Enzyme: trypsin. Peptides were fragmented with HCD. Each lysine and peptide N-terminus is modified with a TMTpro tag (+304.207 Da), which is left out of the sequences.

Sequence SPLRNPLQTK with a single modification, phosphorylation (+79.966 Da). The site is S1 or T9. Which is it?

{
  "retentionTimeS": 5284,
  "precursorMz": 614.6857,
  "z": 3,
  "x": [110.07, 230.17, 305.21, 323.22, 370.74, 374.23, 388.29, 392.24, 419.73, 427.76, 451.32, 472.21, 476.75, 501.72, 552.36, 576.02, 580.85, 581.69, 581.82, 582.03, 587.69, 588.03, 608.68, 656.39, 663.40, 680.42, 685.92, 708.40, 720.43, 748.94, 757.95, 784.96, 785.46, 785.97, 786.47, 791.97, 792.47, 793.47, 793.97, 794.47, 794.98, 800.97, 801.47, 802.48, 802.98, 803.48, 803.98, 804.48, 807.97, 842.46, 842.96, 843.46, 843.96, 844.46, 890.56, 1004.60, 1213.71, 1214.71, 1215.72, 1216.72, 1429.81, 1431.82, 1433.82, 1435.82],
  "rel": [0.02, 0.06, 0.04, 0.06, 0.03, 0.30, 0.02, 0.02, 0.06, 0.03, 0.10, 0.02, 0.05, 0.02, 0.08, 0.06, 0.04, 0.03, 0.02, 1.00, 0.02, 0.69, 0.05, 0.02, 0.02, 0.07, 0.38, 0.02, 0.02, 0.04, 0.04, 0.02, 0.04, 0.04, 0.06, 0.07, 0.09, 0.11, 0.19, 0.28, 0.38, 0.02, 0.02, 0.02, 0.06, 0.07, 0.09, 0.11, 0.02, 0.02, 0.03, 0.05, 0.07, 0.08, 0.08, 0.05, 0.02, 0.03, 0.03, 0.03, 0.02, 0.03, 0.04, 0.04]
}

Take y2+ at 552.36, y9++ at 685.92 and y5+ at 890.56: this evidence fits S1 and not T9. site: S1 | peptide: S[+79.9663]PLRNPLQTK.

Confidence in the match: very high
Fragment ions: 305.21 (tag ion); 370.74 (b4-H3PO4++); 419.73 (b4++); 427.76 (b5-H3PO4++); 451.32 (y1+); 472.21 (b1+); 476.75 (b5++); 552.36 (y2+); 580.85 (y7++); 581.82 (b7++); 582.03 (parent-H3PO4+++); 608.68 (parent-H2O+++); 663.40 (y3-NH3+); 680.42 (y3+); 685.92 (y9++); 890.56 (y5+); 1004.60 (y6+)